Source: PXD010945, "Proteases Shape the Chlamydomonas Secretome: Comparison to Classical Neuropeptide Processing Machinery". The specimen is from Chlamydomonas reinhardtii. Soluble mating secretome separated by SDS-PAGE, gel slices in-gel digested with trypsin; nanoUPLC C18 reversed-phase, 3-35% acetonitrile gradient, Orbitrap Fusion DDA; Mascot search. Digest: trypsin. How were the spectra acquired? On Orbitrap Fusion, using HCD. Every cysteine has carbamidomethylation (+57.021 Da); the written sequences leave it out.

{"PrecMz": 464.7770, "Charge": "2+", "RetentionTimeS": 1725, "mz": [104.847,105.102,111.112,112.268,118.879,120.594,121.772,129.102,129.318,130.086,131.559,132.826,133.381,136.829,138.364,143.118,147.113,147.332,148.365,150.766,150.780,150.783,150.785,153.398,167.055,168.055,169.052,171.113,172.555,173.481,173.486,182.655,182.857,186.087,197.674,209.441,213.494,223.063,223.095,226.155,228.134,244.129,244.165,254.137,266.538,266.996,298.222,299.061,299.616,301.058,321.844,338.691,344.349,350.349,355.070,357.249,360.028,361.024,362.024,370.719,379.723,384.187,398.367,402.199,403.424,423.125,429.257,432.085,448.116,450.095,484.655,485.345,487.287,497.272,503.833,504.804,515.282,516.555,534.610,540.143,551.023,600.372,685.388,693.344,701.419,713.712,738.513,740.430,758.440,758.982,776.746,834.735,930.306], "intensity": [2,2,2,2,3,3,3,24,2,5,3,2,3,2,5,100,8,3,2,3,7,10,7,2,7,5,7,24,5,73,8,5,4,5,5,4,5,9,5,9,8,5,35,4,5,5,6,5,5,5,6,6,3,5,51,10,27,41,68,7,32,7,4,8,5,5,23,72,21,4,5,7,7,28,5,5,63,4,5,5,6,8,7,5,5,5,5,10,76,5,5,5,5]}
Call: AVGTDKLPK
Conf.: 0.99
Other contenders: nothing close
Modified residues: none
Elemental formula: C41H73N11O13
Calculated mass: 927.5389 Da
Precursor mass error: +0.6 ppm
Intensity explained: 35%
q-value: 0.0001
Protein: Superoxide dismutase [Mn], mitochondrial (SODA, Q42684)
Protein positions: 60-68
Taxon: Chlamydomonas reinhardtii
Neutral mass: 927.539 Da
Annotated peaks: 129.102 = y1-H2O, 130.086 = y1-NH3, 143.118 = a2, 147.113 = y1, 171.113 = b2, 226.155 = y2-H2O, 228.134 = b3, 244.165 = y2, 357.249 = y3, 370.719 = y7-H2O^2+, 379.723 = y7^2+, 402.199 = int(GTDK), 429.257 = y8^2+, 485.345 = y4, 600.372 = y5, 685.388 = b7, 701.419 = y6, 740.430 = y7-H2O, 758.440 = y7